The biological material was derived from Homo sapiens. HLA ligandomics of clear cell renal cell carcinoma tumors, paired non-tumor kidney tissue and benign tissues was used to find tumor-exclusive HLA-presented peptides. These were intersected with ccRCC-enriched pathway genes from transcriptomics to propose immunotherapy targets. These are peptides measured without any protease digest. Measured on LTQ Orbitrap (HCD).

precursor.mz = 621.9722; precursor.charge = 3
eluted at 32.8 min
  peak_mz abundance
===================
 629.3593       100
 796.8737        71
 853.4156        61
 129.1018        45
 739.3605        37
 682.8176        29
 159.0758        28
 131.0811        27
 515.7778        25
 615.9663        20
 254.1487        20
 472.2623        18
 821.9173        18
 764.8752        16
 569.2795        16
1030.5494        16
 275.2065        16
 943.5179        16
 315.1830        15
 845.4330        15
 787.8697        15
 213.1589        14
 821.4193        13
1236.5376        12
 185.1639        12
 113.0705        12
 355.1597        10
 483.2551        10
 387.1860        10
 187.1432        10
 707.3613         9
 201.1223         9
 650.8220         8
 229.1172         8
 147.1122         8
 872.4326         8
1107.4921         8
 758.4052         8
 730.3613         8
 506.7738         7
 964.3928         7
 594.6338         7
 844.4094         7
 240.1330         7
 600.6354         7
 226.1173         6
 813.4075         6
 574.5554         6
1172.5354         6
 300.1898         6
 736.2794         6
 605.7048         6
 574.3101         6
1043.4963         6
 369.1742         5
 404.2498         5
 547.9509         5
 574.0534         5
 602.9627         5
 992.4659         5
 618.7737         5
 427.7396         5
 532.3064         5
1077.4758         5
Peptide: GTLDIKEDM[Oxidation]SEPQEKK (prob. 99%)
Theoretical neutral mass: 1862.8932 Da
Error: +0.9 ppm
Share of listed intensity explained: 78%
Backbone bonds with an ion: 15 of 15
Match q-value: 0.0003
Precursor neutral mass: 1862.895 Da
Residues the ladder does not order: none
Peak labels:
  129.1018 y1-H2O
  131.0811 a2
  147.1122 y1
  159.0758 b2
  201.1223 int(LD-CO)
  226.1173 int(PQ)
  229.1172 int(LD)
  254.1487 b3-H2O
  275.2065 y2
  315.1830 y5++
  355.1597 int(EPQ)
  369.1742 b4-H2O
  387.1860 b4
  404.2498 y3
  483.2551 int(PQEK)
  532.3064 y4
  569.2795 y14+++
  600.6354 precursor-CH4SO+++
  602.9627 y15+++
  615.9663 precursor-H2O+++
  618.7737 y10++
  629.3593 y5
  650.8220 y11-CH4SO++
  682.8176 y11++
  707.3613 y12-CH4SO++
  730.3613 y12-H2O++
  739.3605 y12++
  758.4052 y6
  764.8752 y13-CH4SO++
  787.8697 y13-H2O++
  796.8737 y13++
  821.4193 y14-CH4SO++
  821.9173 y14-CH4SO++ 13C
  844.4094 y14-H2O++
  845.4330 y7
  853.4156 y14++
  872.4326 b8
  992.4659 y8
  1043.4963 y9-CH4SO
  1107.4921 y9
  1172.5354 y10-CH4SO
  1236.5376 y10